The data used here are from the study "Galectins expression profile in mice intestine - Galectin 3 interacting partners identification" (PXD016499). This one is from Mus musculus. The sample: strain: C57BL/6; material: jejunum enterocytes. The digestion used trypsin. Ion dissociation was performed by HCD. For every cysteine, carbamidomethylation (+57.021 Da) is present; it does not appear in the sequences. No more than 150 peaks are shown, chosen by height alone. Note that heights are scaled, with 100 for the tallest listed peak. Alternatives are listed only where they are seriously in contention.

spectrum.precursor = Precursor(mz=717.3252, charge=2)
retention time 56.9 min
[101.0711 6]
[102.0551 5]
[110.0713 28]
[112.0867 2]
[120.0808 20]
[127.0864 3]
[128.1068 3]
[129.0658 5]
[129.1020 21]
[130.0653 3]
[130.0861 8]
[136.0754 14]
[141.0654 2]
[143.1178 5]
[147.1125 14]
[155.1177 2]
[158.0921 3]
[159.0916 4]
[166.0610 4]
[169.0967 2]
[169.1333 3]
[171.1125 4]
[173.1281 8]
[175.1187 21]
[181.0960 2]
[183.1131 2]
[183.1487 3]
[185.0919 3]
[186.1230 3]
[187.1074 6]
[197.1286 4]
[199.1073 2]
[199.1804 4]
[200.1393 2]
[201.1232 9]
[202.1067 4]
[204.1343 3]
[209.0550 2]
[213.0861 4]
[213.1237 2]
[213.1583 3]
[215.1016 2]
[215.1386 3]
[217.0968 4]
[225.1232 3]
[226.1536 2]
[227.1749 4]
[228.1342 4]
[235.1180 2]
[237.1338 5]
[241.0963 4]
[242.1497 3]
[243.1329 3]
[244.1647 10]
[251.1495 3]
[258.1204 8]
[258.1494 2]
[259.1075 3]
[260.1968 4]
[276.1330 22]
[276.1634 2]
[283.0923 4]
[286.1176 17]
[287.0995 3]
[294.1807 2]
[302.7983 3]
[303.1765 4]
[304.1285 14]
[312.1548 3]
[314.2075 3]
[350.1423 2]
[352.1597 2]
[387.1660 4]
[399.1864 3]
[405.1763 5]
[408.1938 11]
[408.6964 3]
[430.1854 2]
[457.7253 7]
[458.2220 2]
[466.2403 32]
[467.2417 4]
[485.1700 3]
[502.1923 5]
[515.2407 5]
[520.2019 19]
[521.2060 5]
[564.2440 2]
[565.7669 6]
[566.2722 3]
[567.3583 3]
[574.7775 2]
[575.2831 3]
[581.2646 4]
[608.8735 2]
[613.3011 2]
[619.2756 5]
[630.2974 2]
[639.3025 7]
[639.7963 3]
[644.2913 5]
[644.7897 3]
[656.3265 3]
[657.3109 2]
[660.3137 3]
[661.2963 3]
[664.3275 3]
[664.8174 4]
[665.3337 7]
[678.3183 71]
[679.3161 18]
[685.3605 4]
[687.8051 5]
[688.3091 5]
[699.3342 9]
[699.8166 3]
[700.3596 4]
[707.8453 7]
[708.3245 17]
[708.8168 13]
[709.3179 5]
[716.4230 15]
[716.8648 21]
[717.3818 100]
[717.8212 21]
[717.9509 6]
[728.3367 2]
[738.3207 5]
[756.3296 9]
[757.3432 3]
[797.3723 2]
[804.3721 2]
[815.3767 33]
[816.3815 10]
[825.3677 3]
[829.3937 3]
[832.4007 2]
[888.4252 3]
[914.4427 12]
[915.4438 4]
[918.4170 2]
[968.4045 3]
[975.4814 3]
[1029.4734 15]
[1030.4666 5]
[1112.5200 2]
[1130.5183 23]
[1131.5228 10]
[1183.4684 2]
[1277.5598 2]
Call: (ac)-NFTDVHPDYGAR
Probability correct: 85%
Competing matches: none of these 15%
Modified residues: acetylation on the N-terminus | Molecular formula: C63H88N18O21 | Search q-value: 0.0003 | Protein's organism: Mus musculus | Precursor neutral mass: 1432.636 Da
Matched peaks: 110.0713 (imm(H)), 112.0867 (imm(R-NH3)), 120.0808 (imm(F)), 129.0658 (a1), 136.0754 (imm(Y)), 158.0921 (y1-NH3), 175.1187 (y1), 185.0919 (int. PD-CO), 187.1074 (int. DV-CO), 213.0861 (int. PD), 215.1016 (int. DV), 235.1180 (int. HP), 237.1338 (int. VH), 276.1330 (a2), 286.1176 (b2-H2O), 287.0995 (b2-NH3), 303.1765 (y3), 304.1285 (b2), 350.1423 (int. HPD), 352.1597 (int. DVH), 387.1660 (b3-H2O), 399.1864 (y7-H2O++), 405.1763 (b3), 408.1938 (y7++), 408.6964 (y7++ 13C), 457.7253 (y8++), 466.2403 (y4), 467.2417 (y4 13C), 502.1923 (b4-H2O), 515.2407 (y9++), 520.2019 (b4), 521.2060 (b4 13C), 564.2440 (y5-NH3), 565.7669 (y10++), 566.2722 (y10++ 13C), 581.2646 (y5), 619.2756 (b5), 630.2974 (y11-H2O++), 639.3025 (y11++), 660.3137 (y6-H2O), 661.2963 (y6-NH3), 678.3183 (y6), 679.3161 (y6 13C), 708.3245 (precursor-H2O++), 708.8168 (precursor-NH3++), 709.3179 (precursor-NH3++ 13C), 728.3367 (a6), 738.3207 (b6-H2O), 756.3296 (b6), 797.3723 (y7-H2O), 815.3767 (y7), 816.3815 (y7 13C), 914.4427 (y8), 915.4438 (y8 13C), 968.4045 (b8), 1029.4734 (y9), 1112.5200 (y10-H2O), 1130.5183 (y10), 1131.5228 (y10 13C)